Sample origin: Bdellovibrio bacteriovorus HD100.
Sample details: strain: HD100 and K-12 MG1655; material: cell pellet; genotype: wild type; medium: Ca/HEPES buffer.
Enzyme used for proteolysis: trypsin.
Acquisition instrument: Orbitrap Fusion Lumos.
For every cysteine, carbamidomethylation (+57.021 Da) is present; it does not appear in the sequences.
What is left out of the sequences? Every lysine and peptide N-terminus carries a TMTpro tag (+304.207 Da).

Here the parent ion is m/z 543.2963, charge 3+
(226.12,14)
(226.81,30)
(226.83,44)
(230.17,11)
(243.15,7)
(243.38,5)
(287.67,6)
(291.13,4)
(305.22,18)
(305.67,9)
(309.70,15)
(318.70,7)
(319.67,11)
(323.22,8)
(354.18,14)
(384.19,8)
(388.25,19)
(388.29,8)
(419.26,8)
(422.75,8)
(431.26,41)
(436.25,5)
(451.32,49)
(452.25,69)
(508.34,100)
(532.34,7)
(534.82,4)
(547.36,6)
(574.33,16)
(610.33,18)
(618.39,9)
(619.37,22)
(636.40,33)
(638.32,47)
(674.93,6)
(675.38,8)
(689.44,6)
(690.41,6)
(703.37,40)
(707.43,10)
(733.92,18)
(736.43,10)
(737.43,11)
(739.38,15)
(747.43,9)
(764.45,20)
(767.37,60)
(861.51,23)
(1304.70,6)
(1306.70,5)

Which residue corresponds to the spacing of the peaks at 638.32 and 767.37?
For a gap of 129.05, the match is glutamate (E), with residue mass 129.04.

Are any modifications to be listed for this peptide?
Yes, it is modified: oxidation on M1.

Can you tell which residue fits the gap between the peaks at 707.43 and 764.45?
A difference of 57.02 is observed; it matches glycine (G), residue mass 57.02.

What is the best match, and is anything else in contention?
M[+15.9949]WEPGAQGK, probability 99%

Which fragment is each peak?
451.32 -> y(1) | 508.34 -> y(2) | 636.40 -> y(3) | 318.70 -> y(3)(2+) | 707.43 -> y(4) | 764.45 -> y(5) | 861.51 -> y(6) | 431.26 -> y(6)(2+) | 452.25 -> b(1) | 638.32 -> b(2) | 767.37 -> b(3) | 618.39 -> y(3)-18 | 619.37 -> y(3)-17 | 690.41 -> y(4)-17 | 747.43 -> y(5)-17 | 422.75 -> y(6)-17(2+) | 574.33 -> b(2)-64 | 703.37 -> b(3)-64 | 610.33 -> a(2) | 739.38 -> a(3) | 226.12 -> int(PGA) | 354.18 -> int(PGAQ) | 305.22 -> cleaved tag

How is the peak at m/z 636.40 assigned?
m/z 636.40 = y(3); the last 3 residues (QGK), charge 1+.

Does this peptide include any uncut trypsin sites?
It has none.

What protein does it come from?
Phosphate-binding protein (pstS, Q6MMH3), residues 129 to 137.